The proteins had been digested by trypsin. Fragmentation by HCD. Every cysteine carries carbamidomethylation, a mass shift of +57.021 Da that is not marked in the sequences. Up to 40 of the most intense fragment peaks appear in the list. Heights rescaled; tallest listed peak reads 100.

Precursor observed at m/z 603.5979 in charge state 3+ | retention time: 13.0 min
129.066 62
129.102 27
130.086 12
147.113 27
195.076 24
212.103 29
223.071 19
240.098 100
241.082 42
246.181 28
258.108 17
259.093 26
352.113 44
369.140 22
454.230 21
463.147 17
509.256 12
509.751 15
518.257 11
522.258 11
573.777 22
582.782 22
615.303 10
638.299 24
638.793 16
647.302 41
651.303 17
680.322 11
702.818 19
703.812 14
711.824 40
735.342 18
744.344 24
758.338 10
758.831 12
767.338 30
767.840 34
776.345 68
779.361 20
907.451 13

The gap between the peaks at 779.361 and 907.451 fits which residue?
Gap of 128.090 observed, consistent with residue mass 128.095 for lysine (K).

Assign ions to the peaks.
y1-H2O: 129.102
y1-NH3: 130.086
y1: 147.113
b2-H2O: 240.098
b2-NH3: 241.082
y2: 246.181
b2: 258.108
int(EE): 259.093
b3-H2O: 369.140
y7²⁺: 454.230
y8-H2O²⁺: 509.256
y8-NH3²⁺: 509.751
y8²⁺: 518.257
y4: 522.258
y9-H2O²⁺: 573.777
y9²⁺: 582.782
y10-CH4SO²⁺: 615.303
y10-H2O²⁺: 638.299
y10-NH3²⁺: 638.793
y10²⁺: 647.302
y5: 651.303
y11-H2O²⁺: 702.818
y11²⁺: 711.824
y12-CH4SO²⁺: 744.344
y12-H2O²⁺: 767.338
y12-H2O²⁺+i: 767.840
y12²⁺: 776.345
y6: 779.361
y7: 907.451

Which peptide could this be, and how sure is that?
EQEEEEQKQEM[+15.9949]EVK
Match probability: 90%

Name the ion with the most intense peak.
The ion at m/z 240.098 is b2-H2O, corresponding to the first 2 residues (EQ), charge 1+ after loss of water.

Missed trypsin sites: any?
1 (after K8).

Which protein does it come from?
Pinin (PNN, Q9H307), residues 352 to 365.